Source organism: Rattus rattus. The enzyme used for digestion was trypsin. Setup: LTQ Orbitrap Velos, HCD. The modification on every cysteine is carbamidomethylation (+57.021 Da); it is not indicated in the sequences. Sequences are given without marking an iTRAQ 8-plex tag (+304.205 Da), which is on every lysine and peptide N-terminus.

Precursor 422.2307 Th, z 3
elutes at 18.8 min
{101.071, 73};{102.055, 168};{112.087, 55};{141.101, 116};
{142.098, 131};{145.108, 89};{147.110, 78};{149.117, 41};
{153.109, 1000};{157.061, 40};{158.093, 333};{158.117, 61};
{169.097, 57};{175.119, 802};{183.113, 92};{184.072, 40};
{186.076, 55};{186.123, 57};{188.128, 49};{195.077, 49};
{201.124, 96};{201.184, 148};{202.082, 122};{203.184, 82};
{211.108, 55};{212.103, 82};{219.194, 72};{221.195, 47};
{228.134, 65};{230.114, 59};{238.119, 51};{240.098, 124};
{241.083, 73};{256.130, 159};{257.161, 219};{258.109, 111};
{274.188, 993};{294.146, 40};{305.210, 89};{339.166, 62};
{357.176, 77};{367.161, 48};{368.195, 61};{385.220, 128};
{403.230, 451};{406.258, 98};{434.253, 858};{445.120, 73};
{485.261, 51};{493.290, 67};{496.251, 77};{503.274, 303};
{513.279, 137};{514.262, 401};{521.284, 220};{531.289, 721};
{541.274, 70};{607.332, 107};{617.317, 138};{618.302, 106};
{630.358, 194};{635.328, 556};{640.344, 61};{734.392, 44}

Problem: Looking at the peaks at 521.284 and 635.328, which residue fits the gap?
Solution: A residue mass of 114.043, that of asparagine (N), matches the observed gap of 114.044.

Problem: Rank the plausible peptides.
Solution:
* ESNVQEVR (firm, 99%)

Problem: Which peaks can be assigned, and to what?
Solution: y1 +R at 175.119, y2 +V at 274.188, y3 +E at 403.230, y4 +Q at 531.289, y5 +V at 630.358, b1 +E at 434.253, b2 +S at 521.284, b3 +N at 635.328, b4 +V at 734.392, y1-NH3 at 158.093, y2-NH3 at 257.161, y3-H2O at 385.220, y4-H2O at 513.279, y4-NH3 at 514.262, b2-H2O at 503.274, b3-H2O at 617.317, b3-NH3 at 618.302, a1 at 406.258, a2 at 493.290, a3 at 607.332, internal SN-H2O at 184.072, internal SN at 202.082, internal VQ at 228.134, internal QE-CO at 230.114, internal QE-H2O at 240.098, internal QE at 258.109, internal VQE-H2O at 339.166, internal VQE at 357.176, Imm-Q at 101.071, Imm-E at 102.055, Imm-R-NH3 at 112.087, cleaved tag at 305.210

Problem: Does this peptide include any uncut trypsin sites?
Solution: No site was missed.

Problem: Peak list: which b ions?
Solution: b1, b2, b3 and b4.

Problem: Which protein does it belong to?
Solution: Serine/threonine-protein phosphatase 2A catalytic subunit alpha isoform (Ppp2ca, P63331, Rattus norvegicus), residues 42 to 49 (not unique: other genes encoding it, 2).